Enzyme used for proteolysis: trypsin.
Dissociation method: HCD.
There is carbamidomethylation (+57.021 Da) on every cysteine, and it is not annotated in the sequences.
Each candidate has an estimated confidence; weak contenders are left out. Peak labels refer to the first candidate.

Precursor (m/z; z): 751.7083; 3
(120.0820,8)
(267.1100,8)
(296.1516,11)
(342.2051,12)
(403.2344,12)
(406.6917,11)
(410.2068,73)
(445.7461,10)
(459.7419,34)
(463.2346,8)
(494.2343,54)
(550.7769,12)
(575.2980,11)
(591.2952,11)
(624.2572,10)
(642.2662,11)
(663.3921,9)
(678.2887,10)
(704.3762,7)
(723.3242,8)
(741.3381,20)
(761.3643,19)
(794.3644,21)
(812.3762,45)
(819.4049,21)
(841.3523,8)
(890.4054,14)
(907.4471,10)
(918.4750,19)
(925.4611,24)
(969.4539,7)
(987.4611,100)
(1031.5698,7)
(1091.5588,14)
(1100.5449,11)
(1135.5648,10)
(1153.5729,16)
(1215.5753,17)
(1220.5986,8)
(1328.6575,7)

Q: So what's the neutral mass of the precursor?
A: 2252.103 Da. Working: subtract the proton mass 1.00728 from the m/z, then multiply by 3.

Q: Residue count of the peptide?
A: It contains 19 residues.

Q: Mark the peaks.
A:
y(4)+ 575.2980
y(6)+ 761.3643
y(7)+ 890.4054
y(8)+ 987.4611
y(8)++ 494.2343
y(9)+ 1100.5449
y(9)++ 550.7769
y(10)+ 1215.5753
y(11)+ 1328.6575
b(2)+ 267.1100
b(5)+ 642.2662
b(6)+ 741.3381
b(7)+ 812.3762
b(7)++ 406.6917
b(8)+ 925.4611
b(8)++ 463.2346
b(10)+ 1153.5729
y(8)-H2O+ 969.4539
b(5)-H2O+ 624.2572
b(6)-H2O+ 723.3242
b(7)-H2O+ 794.3644
b(8)-H2O+ 907.4471
b(10)-H2O+ 1135.5648
int(ILD) 342.2051
int(PEGEHQ) 678.2887
immonium F 120.0820

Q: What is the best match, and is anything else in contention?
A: (+42.01)-SHNNFVAILDLPEGEHQYK (99%)